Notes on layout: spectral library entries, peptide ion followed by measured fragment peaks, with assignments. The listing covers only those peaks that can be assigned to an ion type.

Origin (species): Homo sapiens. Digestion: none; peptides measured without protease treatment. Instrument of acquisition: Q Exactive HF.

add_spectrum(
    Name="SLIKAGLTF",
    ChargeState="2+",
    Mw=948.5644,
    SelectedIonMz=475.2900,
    peak_list=[(74.060,279,"immonium T"),(84.081,256,"immonium K-NH3"),(86.097,527,"immonium L/I"),(120.081,595,"immonium F"),(166.086,607,"y1"),(173.128,999,"a2"),(201.123,276,"b2"),(267.133,164,"y2"),(343.195,68,"AGLT internal"),(370.244,142,"IKAG internal"),(570.363,56,"b6"),(636.370,104,"y6"),(749.456,169,"y7")]
)
Match probability: 0.98

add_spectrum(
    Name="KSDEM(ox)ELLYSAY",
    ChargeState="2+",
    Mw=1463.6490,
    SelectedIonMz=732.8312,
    peak_list=[(131.081,130,"SA-CO internal"),(136.075,999,"immonium Y"),(159.075,162,"SA internal"),(182.080,673,"y1"),(223.107,38,"YS-CO internal"),(233.091,222,"YS-H2O internal"),(251.101,53,"YS internal"),(253.117,268,"y2"),(277.085,42,"EM(ox) internal"),(368.642,34,"b6^2"),(736.277,178,"b6"),(821.367,34,"a7"),(831.351,40,"b7-H2O"),(849.364,352,"b7"),(898.446,94,"b8-CH4SO"),(962.445,411,"b8")]
)
Match probability: 0.99

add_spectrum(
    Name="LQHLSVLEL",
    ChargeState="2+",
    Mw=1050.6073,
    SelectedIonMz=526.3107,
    peak_list=[(84.044,81,"immonium E-H2O"),(86.097,999,"immonium L/I"),(102.055,205,"immonium E"),(110.071,70,"immonium H"),(132.101,299,"y1"),(173.128,28,"LS-CO internal"),(185.165,64,"VL-CO internal"),(201.122,34,"LS internal"),(213.159,34,"VL internal"),(225.122,25,"b2-NH3"),(243.133,356,"y2-H2O"),(251.149,37,"HL internal"),(261.142,24,"y2"),(379.207,96,"b3"),(492.289,64,"b4"),(561.313,29,"b5-H2O"),(579.322,58,"b5"),(660.380,111,"b6-H2O"),(678.391,115,"b6"),(791.475,73,"b7"),(920.513,26,"b8")]
)
Match probability: 0.99

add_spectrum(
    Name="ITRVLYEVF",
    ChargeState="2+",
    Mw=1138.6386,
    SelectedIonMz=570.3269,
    peak_list=[(84.045,50,"immonium E-H2O"),(86.097,528,"immonium L/I"),(102.055,132,"immonium E"),(120.081,999,"immonium F"),(136.075,195,"immonium Y"),(166.086,899,"y1"),(265.153,138,"y2"),(293.112,79,"YE internal"),(371.235,40,"b3"),(470.307,44,"b4"),(583.391,101,"b5"),(718.463,53,"a6"),(746.454,149,"b6"),(847.503,160,"a7"),(857.485,36,"b7-H2O"),(875.496,786,"b7"),(946.562,73,"a8"),(974.554,80,"b8")]
)
Match probability: 0.99